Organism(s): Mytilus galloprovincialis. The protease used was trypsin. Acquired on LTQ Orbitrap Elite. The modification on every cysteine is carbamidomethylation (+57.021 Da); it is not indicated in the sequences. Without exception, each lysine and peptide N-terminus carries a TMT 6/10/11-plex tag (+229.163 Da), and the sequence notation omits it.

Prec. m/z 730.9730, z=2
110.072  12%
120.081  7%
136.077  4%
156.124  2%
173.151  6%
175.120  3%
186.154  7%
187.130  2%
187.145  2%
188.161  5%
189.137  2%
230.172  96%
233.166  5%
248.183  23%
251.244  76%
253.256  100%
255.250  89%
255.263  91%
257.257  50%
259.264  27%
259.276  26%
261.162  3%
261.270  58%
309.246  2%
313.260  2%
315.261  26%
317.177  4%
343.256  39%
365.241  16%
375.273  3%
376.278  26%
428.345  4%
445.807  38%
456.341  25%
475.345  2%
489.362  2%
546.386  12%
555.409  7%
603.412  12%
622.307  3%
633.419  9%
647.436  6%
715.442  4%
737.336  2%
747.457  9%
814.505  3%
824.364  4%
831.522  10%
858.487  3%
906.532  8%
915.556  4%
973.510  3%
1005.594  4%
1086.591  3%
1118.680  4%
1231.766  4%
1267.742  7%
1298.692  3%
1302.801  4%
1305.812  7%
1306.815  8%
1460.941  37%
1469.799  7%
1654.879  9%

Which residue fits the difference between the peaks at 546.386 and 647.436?
Subtraction gives 101.050, which matches the residue mass of threonine (T) (101.048).

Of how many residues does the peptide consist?
Number of residues: 9.

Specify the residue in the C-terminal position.
Lysine, written K.

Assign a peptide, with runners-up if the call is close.
1) LLVCVTAVK 99%

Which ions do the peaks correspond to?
[(376.28, "y1 +K"), (475.35, "y2 +V"), (546.39, "y3 +A"), (647.44, "y4 +T"), (906.53, "y6 +CV"), (1005.59, "y7 +V"), (1118.68, "y8 +L"), (343.26, "b1 +L"), (456.34, "b2 +L"), (555.41, "b3 +V"), (715.44, "b4 +C"), (814.51, "b5 +V"), (915.56, "b6 +T"), (365.24, "y5-NH3++"), (315.26, "a1"), (428.35, "a2"), (1460.94, "precursor"), (230.17, "tag ion")]